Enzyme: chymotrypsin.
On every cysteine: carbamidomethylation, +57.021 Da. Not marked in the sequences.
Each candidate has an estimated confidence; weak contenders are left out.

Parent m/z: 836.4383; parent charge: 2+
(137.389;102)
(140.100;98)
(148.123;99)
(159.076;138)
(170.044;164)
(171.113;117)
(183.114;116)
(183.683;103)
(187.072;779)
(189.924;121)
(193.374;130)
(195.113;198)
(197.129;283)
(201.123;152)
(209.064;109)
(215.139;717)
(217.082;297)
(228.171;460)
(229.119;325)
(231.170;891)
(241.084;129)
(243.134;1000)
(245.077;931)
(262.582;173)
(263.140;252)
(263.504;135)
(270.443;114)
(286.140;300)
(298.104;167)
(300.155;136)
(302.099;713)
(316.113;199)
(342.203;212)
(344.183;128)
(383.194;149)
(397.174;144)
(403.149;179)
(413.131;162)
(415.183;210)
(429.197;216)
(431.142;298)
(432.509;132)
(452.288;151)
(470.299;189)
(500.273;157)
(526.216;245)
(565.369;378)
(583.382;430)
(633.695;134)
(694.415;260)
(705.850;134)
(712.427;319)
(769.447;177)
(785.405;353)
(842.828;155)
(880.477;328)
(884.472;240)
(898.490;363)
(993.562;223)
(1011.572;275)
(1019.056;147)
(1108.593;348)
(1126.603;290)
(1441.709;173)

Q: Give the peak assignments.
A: 215.139 is a2; 231.170 is y2; 243.134 is b2; 286.140 is internal-GID; 298.104 is internal-EEG-H2O; 300.155 is internal-EGI; 302.099 is internal-DEG; 316.113 is internal-EEG; 342.203 is b3; 415.183 is internal-EGID; 429.197 is internal-IEEG; 431.142 is internal-DEGE; 452.288 is b4-H2O; 470.299 is b4; 500.273 is internal-KIEE; 565.369 is b5-H2O; 583.382 is b5; 694.415 is b6-H2O; 712.427 is b6; 880.477 is b8-H2O; 898.490 is b8; 993.562 is b9-H2O; 1011.572 is b9; 1108.593 is b10-H2O; 1126.603 is b10; 1441.709 is b13

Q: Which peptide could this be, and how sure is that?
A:
* ELVKIEEGIDEGEVL - firm, 98%

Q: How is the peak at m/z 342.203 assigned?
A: The peak at m/z 342.203 comes from b3, that is, the first 3 residues (ELV), charge 1+.

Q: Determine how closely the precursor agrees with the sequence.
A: m/z (calc) = 836.4380; error = +0.4 ppm.